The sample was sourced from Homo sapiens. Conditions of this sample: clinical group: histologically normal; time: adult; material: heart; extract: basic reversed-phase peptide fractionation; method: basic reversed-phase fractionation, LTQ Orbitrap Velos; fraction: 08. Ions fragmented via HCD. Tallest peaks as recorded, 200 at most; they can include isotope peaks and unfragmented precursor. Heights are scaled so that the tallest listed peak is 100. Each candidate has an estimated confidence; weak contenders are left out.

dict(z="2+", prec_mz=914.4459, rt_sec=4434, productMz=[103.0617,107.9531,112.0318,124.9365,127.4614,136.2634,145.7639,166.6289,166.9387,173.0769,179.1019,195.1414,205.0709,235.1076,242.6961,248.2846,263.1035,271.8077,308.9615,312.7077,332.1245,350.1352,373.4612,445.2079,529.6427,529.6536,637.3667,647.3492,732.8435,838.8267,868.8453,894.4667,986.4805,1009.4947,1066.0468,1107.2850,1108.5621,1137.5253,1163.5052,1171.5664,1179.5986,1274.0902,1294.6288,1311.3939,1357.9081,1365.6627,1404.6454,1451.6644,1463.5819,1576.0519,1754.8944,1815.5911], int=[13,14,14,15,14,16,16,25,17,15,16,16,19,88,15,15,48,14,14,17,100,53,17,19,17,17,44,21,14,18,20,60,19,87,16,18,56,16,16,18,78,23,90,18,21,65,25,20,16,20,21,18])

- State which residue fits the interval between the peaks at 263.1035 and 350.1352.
  A gap of 87.0317 fits serine (S), residue mass 87.0320.

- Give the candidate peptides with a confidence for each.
  1. DFSLADAVN[+0.9840]QEFLTTR, near certain

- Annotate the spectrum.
  a_2 235.1076
b_2 263.1035
b_3-H2O 332.1245
b_3 350.1352
b_4-H2O 445.2079
y_5 637.3667
y_7 894.4667
y_8 1009.4947
y_9 1108.5621
y_10 1179.5986
y_11 1294.6288
y_12 1365.6627
b_13 1451.6644

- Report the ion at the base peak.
  m/z 332.1245 represents b_3-H2O, namely the first 3 residues (DFS), charge 1+ after loss of water.

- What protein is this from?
  Desmin (DES, P17661), residues 90 to 105.

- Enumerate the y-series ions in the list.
  y5, y7, y8, y9, y10, y11 and y12.